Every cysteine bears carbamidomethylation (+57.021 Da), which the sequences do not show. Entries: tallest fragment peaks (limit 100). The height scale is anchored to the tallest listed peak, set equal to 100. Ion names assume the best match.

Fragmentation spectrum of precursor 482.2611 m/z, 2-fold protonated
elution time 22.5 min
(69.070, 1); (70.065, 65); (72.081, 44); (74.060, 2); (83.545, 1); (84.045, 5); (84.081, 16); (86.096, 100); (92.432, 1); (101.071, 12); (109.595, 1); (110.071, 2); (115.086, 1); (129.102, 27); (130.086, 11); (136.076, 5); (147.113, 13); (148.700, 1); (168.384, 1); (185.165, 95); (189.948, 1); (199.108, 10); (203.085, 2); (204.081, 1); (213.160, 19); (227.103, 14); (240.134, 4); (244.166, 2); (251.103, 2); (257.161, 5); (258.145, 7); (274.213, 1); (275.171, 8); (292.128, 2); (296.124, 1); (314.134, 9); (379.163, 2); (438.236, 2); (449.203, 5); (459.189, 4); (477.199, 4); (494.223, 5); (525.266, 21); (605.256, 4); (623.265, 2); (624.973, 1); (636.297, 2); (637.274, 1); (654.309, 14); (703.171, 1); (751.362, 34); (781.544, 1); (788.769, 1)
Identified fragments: 86.096 -> imm. L/I, 185.165 -> a2, 70.065 -> imm. P, 72.081 -> imm. V, 751.362 -> y6, 129.102 -> y1-H2O, 525.266 -> y4, 213.160 -> b2, 84.081 -> imm. K-NH3, 227.103 -> internal PE, 654.309 -> y5, 147.113 -> y1, 101.071 -> imm. Q, 130.086 -> y1-NH3, 199.108 -> internal PE-CO, 314.134 -> internal PES, 275.171 -> y2, 258.145 -> y2-NH3, 136.076 -> imm. Y, 84.045 -> imm. E-H2O, 257.161 -> y2-H2O, 605.256 -> internal PESYQ, 477.199 -> internal PESY, 251.103 -> internal SY, 438.236 -> y3, 379.163 -> internal SYQ, 636.297 -> y5-H2O, 292.128 -> internal YQ, 296.124 -> internal PES-H2O
Likeliest peptide: VIPESYQK [confident, 99%]
PTMs: none | Formula: C44H70N10O14 | Measured neutral mass: 962.508 Da | Order not fixed by the main ion series: V1-I2

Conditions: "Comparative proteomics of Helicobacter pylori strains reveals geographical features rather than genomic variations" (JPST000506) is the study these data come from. Conditions of this sample: organism: Helicobacter pylori. The enzyme used for digestion was trypsin.